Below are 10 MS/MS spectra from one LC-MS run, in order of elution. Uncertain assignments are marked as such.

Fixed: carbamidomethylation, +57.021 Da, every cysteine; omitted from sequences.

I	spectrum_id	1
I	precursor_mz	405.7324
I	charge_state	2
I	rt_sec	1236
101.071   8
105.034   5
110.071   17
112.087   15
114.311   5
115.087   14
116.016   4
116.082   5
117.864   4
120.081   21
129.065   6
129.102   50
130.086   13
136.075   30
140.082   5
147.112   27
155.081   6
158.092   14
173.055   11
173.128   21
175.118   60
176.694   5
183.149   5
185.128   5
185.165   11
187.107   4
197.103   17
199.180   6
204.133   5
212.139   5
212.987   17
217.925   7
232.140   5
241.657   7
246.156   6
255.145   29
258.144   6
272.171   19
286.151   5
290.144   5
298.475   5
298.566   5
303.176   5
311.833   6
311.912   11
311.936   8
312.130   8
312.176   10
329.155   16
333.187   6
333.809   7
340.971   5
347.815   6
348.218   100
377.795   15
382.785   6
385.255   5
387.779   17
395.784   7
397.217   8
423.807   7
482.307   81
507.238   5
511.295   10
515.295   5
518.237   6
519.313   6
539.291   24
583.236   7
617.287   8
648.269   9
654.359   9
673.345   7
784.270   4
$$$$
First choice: N[+0.9840]GRPIPR - confident
Modifications: deamidation on N1 | Chemical formula: C34H59N13O10 | Bonds covered: 6 of 6 | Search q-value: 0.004 | Observed mass: 809.450 Da
Peak assignments: {"imm. R-NH3": 112.09, "y1-NH3": 158.09, "b2": 173.06, "y1": 175.12, "y4++": 241.66, "y2-NH3": 255.15, "y2": 272.17, "b3-NH3": 312.13, "b3": 329.16, "y6++": 348.22, "y3": 385.26, "prec-NH3++": 397.22, "y4": 482.31, "a5": 511.30, "b5": 539.29}

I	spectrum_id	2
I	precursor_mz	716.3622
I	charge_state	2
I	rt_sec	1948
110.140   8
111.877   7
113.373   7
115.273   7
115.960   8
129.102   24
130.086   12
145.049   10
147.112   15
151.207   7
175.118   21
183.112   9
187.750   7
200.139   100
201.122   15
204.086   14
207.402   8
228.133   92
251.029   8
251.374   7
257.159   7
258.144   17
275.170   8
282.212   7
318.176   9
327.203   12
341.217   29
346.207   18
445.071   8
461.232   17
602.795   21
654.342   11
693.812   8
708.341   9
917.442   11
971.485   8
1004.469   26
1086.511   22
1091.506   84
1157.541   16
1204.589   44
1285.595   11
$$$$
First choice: NLLSSANRDN[+0.9840]AQK - confident
Modifications: deamidation on N10 | Chemical formula: C57H98N20O23 | Bonds covered: 8 of 12 | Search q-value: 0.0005 | Observed mass: 1430.710 Da
Peak assignments: {"y1-H2O": 129.10, "y1-NH3": 130.09, "y1": 147.11, "internal LS-H2O": 183.11, "a2": 200.14, "internal LS": 201.12, "b2": 228.13, "y2-H2O": 257.16, "y2-NH3": 258.14, "y2": 275.17, "b3": 341.22, "y3": 346.21, "y4": 461.23, "y11++": 602.80, "y8": 917.44, "b9": 971.49, "y9": 1004.47, "b10": 1086.51, "y10": 1091.51, "b11": 1157.54, "y11": 1204.59, "b12": 1285.60}

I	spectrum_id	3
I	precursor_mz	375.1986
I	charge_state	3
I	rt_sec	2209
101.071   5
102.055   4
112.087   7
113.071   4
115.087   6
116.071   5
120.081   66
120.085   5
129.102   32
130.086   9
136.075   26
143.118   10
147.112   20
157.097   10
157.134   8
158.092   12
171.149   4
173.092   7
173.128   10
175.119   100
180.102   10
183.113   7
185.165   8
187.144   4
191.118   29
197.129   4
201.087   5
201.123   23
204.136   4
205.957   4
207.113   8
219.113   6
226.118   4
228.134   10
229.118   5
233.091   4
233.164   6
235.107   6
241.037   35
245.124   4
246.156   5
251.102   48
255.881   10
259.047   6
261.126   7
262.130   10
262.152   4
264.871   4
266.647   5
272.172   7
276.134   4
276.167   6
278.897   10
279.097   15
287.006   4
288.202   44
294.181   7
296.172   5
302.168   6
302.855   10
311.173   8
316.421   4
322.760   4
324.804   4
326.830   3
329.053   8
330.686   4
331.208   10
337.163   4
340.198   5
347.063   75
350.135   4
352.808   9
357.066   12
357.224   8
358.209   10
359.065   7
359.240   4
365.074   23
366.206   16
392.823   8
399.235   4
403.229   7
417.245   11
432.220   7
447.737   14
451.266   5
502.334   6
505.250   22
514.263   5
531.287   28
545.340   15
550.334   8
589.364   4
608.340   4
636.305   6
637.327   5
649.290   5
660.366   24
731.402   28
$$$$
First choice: IDYADKELR selected as M+1 - confident
Modifications: none | Chemical formula: C49H79N13O17 | Bonds covered: 8 of 8 | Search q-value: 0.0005 | Observed mass: 1122.574 Da (M+1 peak)
Peak assignments: {"imm. E": 102.06, "imm. R-NH3": 112.09, "imm. Y": 136.08, "y1-NH3": 158.09, "y1": 175.12, "a2": 201.12, "b2": 229.12, "y2": 288.20, "y5++": 330.69, "internal DYA": 350.14, "y6++": 366.21, "y3-H2O": 399.24, "y3": 417.25, "y7++": 447.74, "y8++": 505.25, "y4": 545.34, "y5": 660.37, "y6": 731.40}

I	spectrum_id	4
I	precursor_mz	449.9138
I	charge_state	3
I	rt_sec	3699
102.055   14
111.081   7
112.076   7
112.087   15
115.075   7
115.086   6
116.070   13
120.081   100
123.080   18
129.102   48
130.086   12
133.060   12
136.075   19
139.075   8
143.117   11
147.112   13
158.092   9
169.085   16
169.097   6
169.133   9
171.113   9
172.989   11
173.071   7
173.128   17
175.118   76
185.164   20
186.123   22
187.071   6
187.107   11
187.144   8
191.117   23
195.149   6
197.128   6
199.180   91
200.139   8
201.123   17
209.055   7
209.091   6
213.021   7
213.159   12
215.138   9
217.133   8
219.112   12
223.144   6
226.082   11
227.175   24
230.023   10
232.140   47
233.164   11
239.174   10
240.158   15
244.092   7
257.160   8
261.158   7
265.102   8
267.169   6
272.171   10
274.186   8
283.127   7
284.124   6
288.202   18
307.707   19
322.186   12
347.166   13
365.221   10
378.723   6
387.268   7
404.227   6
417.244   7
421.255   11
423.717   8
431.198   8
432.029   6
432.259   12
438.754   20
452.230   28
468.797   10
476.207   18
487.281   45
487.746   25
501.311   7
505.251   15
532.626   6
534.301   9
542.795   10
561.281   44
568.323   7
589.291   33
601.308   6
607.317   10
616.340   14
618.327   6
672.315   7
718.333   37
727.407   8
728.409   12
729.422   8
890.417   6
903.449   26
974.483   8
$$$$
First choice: LIFAGKQ[+0.9840]LEDGR - confident
Modifications: deamidation on Q7 | Chemical formula: C60H98N16O19 | Bonds covered: 10 of 11 | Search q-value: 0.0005 | Observed mass: 1346.720 Da
Peak assignments: {"imm. E": 102.06, "imm. R-NH3": 112.09, "imm. F": 120.08, "y1-NH3": 158.09, "y1": 175.12, "a2": 199.18, "b2": 227.18, "y2": 232.14, "internal AGK": 257.16, "y3": 347.17, "internal FAGK": 404.23, "y7++": 423.72, "y8++": 452.23, "y4": 476.21, "y9++": 487.75, "y10++": 561.28, "y5": 589.29, "y6": 718.33, "y8": 903.45, "y9": 974.48}

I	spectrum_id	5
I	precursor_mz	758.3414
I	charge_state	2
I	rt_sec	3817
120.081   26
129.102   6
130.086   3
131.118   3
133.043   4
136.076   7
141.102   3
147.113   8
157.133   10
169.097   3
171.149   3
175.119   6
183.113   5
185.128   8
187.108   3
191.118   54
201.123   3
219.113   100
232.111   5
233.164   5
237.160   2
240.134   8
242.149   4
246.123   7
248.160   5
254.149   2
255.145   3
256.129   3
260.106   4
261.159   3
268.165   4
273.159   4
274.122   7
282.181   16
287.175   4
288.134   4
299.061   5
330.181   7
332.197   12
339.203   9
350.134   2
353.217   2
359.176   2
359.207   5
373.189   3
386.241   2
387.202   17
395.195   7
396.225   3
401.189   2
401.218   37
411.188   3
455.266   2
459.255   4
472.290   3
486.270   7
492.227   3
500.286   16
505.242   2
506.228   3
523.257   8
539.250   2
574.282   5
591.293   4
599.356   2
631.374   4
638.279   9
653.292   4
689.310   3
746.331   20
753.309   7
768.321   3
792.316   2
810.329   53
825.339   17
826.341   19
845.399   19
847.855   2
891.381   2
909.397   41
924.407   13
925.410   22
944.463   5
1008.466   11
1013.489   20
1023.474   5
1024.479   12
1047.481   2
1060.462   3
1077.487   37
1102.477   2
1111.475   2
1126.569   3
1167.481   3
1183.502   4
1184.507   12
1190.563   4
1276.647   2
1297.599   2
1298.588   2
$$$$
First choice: AFICVVGDDQM[+31.9898]TK - probable
Modifications: dioxidation on M11 | Chemical formula: C63H102N16O23S2 | Bonds covered: 9 of 12 | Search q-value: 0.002 | Observed mass: 1514.668 Da
Peak assignments: {"imm. F": 120.08, "y1-H2O": 129.10, "y1-NH3": 130.09, "imm. C(cam)": 133.04, "y1": 147.11, "a2": 191.12, "b2": 219.11, "y2": 248.16, "b3": 332.20, "internal CVV": 359.18, "internal ICV": 373.19, "y3": 411.19, "b4": 492.23, "y4": 539.25, "b5": 591.29, "y7": 826.34, "y8": 925.41, "y9": 1024.48, "y10-NH3": 1167.48, "y10": 1184.51, "y11": 1297.60}

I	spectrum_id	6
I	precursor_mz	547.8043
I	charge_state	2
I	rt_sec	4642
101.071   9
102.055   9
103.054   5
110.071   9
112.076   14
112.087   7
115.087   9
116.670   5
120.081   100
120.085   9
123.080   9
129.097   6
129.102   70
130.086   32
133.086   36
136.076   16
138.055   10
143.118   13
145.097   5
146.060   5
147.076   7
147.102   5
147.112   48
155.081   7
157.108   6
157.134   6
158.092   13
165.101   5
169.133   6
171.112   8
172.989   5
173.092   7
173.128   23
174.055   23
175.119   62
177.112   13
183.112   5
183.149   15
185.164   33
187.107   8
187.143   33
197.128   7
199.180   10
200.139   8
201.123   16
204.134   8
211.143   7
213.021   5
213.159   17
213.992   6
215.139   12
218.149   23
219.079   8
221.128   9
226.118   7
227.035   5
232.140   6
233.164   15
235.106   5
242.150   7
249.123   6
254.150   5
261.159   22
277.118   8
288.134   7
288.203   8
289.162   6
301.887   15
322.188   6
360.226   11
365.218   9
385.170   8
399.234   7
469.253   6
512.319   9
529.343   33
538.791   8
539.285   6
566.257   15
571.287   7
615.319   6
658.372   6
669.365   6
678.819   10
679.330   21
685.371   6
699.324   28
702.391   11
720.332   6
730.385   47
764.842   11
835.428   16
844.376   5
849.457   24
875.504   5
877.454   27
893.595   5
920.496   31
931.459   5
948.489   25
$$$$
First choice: RLELW[+31.9898]FAK - probable
Modifications: dioxidation on W5 | Chemical formula: C52H79N13O13 | Bonds covered: 5 of 7 | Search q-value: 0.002 | Observed mass: 1093.594 Da
Peak assignments: {"imm. E": 102.06, "imm. R-NH3": 112.09, "imm. F": 120.08, "y1-H2O": 129.10, "y1-NH3": 130.09, "y1": 147.11, "y2-H2O": 200.14, "y2-NH3": 201.12, "y2": 218.15, "y3": 365.22, "b3": 399.23, "b4": 512.32, "prec-H2O++": 538.79, "prec-NH3++": 539.29, "y4-NH3": 566.26, "a5": 702.39, "b5": 730.39, "a6": 849.46, "b6": 877.45, "a7": 920.50, "b7-NH3": 931.46, "b7": 948.49}

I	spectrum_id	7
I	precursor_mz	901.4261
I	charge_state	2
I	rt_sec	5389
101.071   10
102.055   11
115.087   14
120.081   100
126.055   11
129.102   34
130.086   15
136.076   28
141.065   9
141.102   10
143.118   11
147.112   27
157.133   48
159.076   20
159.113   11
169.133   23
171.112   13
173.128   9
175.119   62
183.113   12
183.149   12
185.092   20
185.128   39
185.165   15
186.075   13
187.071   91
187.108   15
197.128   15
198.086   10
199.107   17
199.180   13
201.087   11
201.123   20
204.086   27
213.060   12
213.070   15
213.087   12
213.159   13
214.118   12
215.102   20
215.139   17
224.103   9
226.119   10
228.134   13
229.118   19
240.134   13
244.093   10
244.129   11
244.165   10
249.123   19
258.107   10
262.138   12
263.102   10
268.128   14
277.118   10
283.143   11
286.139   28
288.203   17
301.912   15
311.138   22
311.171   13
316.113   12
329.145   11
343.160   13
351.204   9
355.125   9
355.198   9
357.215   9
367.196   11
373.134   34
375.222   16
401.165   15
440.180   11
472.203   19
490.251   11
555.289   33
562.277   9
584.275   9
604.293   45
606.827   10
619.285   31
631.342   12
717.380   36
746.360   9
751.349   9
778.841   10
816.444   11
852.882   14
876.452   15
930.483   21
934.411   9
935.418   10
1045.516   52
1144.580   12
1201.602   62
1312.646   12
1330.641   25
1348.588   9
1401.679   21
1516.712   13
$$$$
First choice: GEVDAEGVDNVINN[+0.9840]LDK - confident
Modifications: deamidation on N14 | Chemical formula: C74H120N20O32 | Bonds covered: 15 of 16 | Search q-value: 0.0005 | Observed mass: 1800.838 Da
Peak assignments: {"imm. E": 102.06, "y1-H2O": 129.10, "y1-NH3": 130.09, "y1": 147.11, "a2": 159.08, "b2": 187.07, "y2-H2O": 244.13, "internal AEG": 258.11, "y2": 262.14, "b3-H2O": 268.13, "b3": 286.14, "internal DAE": 316.11, "internal VDN": 329.15, "internal INN[+0.9840]": 343.16, "y3-H2O": 357.22, "internal DAEG": 373.13, "y3": 375.22, "b4": 401.17, "b5": 472.20, "y4": 490.25, "y5": 604.29, "y6": 717.38, "y7": 816.44, "y8": 930.48, "y9": 1045.52, "y10": 1144.58, "y11": 1201.60, "y12-H2O": 1312.65, "y12": 1330.64, "y13": 1401.68, "y14": 1516.71}

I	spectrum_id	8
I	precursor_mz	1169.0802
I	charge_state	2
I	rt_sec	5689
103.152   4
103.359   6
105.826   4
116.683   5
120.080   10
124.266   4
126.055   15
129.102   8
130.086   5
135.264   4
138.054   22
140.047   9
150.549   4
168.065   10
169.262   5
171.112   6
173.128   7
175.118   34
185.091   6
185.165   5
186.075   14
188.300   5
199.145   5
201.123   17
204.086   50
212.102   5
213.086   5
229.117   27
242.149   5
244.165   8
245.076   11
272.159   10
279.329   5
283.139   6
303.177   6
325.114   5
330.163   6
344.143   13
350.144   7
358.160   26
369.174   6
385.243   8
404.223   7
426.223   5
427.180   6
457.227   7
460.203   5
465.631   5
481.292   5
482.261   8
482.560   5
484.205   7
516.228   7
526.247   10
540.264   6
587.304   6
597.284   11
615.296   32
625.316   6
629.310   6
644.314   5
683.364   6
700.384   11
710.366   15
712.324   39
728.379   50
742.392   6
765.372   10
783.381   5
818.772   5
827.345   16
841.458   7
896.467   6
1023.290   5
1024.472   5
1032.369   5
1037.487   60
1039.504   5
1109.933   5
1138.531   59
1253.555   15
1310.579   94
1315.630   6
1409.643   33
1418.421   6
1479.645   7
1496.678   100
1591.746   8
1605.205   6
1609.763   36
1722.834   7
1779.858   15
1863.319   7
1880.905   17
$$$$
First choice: no peptide assigned
Observed mass: 2336.146 Da

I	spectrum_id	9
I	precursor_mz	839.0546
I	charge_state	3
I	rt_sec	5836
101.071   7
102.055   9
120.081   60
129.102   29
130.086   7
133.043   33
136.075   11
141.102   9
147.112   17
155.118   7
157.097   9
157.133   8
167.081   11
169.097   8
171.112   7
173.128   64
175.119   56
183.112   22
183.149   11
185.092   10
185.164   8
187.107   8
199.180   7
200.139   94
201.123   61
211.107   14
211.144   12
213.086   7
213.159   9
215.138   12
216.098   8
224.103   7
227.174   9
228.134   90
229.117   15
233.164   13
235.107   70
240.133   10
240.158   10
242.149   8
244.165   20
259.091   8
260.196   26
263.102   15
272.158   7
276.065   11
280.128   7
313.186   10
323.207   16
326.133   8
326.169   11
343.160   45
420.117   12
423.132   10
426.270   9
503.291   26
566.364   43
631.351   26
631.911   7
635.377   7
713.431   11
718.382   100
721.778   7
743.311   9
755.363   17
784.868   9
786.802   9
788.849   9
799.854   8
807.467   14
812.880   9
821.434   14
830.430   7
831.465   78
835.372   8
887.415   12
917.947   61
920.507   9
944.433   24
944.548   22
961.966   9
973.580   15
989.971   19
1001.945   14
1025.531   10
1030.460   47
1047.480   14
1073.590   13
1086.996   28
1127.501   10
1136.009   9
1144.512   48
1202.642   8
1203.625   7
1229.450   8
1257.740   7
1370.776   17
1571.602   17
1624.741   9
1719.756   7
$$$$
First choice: NLDLGDGFDQSEEEILSQTQVR with a sodium ion in place of a proton (+21.982 Da) (unlocalised) - probable
Observed mass: 2514.142 Da
Peak assignments: {"imm. Q": 101.07, "imm. E": 102.06, "imm. F": 120.08, "internal LG": 171.11, "internal LS-CO": 173.13, "y1": 175.12, "internal LS-H2O": 183.11, "internal IL-CO": 199.18, "a2": 200.14, "internal LS": 201.12, "b2-NH3": 211.11, "internal QS": 216.10, "internal IL": 227.17, "b2": 228.13, "internal LD": 229.12, "internal FD-CO": 235.11, "internal EE": 259.09, "internal FD": 263.10, "b3-NH3": 326.13, "b3": 343.16, "y4": 503.29, "y5": 631.35, "y6": 718.38, "y13++": 784.87, "y7": 831.47, "y16++": 944.43, "y8": 944.55, "y17++": 1001.95, "y18++": 1030.46, "y9": 1073.59, "y19++": 1087.00, "y20-NH3++": 1136.01, "y20++": 1144.51, "y10": 1202.64, "b14": 1571.60}

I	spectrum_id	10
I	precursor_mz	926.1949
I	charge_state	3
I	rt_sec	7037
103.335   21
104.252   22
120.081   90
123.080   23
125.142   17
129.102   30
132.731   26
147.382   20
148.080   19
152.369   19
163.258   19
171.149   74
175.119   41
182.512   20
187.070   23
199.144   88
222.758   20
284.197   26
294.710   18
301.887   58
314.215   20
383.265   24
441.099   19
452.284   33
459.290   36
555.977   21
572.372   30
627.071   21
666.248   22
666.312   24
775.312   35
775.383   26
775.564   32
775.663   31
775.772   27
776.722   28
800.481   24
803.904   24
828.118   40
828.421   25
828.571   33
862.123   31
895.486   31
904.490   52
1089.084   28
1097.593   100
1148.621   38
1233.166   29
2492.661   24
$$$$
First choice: VVLGLTPQDLEKLN[+0.9840]LDNIDIIAALGK - unlikely; or VVLGLTPQDLEKLNLDN[+0.9840]IDIIAALGK - unlikely; or VVLGLTPQ[+0.9840]DLEKLNLDNIDIIAALGK - unlikely
Observed mass: 2775.563 Da
Peak assignments (first sequence): {"y1-H2O": 129.10, "a2": 171.15, "b2": 199.14, "internal LGL": 284.20, "internal VLGL": 383.27, "y5": 459.29, "y6": 572.37, "y8": 800.48, "y20-NH3++": 1089.08, "y20++": 1097.59, "b11-NH3": 1148.62, "y23++": 1233.17}

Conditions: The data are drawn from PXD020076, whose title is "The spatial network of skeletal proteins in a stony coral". Sample source (organism): Stylophora pistillata. The study maps spatial protein–protein interactions among the organic matrix proteins embedded in the skeleton of the stony coral Stylophora pistillata. Cleaned, powdered skeleton was chemically cross-linked with BS3, then decalcified in EDTA, giving EDTA-soluble and EDTA-insoluble protein fractions. Cross-linked peptides were identified by tandem mass spectrometry to build interaction networks. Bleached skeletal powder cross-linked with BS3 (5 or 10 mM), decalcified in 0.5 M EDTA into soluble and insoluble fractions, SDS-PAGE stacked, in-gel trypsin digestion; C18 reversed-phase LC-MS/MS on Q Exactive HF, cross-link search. Conditions of this sample: material: skeleton (cleaned skeletal powder); treatment: BS3 cross-linking; extract: EDTA-insoluble skeletal organic matrix. The protease here was trypsin. Instrument = Q Exactive HF.